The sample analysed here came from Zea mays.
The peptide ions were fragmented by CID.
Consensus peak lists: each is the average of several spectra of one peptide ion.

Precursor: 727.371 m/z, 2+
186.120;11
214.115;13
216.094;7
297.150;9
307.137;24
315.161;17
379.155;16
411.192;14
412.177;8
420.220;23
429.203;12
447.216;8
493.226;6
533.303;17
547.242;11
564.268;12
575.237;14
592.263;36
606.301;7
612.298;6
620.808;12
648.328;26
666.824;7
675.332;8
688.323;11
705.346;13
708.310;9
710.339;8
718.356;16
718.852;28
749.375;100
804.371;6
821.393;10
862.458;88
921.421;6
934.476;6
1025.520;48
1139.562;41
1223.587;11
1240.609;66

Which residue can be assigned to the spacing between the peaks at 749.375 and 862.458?
gap=113.083; residue=leucine or isoleucine (L/I); residue mass=113.084

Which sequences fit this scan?
1. NVTNYITDIIC(+57.02)K [confident]

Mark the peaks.
307.137 [y2]; 420.220 [y3]; 533.303 [y4]; 648.328 [y5]; 749.375 [y6]; 862.458 [y7]; 1025.520 [y8]; 1139.562 [y9]; 1240.609 [y10]; 620.808 [y10^2]; 214.115 [b2]; 315.161 [b3]; 429.203 [b4]; 592.263 [b5]; 705.346 [b6]; 921.421 [b8]; 1223.587 [y10-17]; 612.298 [y10-17^2]; 297.150 [b3-18]; 411.192 [b4-18]; 412.177 [b4-17]; 575.237 [b5-17]; 688.323 [b6-17]; 186.120 [a2]; 564.268 [a5]; 718.356 [parent-18^2]; 718.852 [parent-17^2]; 216.094 [int. TN]; 379.155 [int. TNY]; 493.226 [int. YITD]

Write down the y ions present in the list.
y2, y3, y4, y5, y6, y7, y8, y9 and y10.

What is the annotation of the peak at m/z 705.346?
The ion b6 accounts for m/z 705.346: the first 6 residues (NVTNYI), charge 1+.

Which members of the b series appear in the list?
b2, b3, b4, b5, b6 and b8.

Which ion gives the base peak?
The identity of the m/z 749.375 peak is y6: the last 6 residues (TDIICK), charge 1+.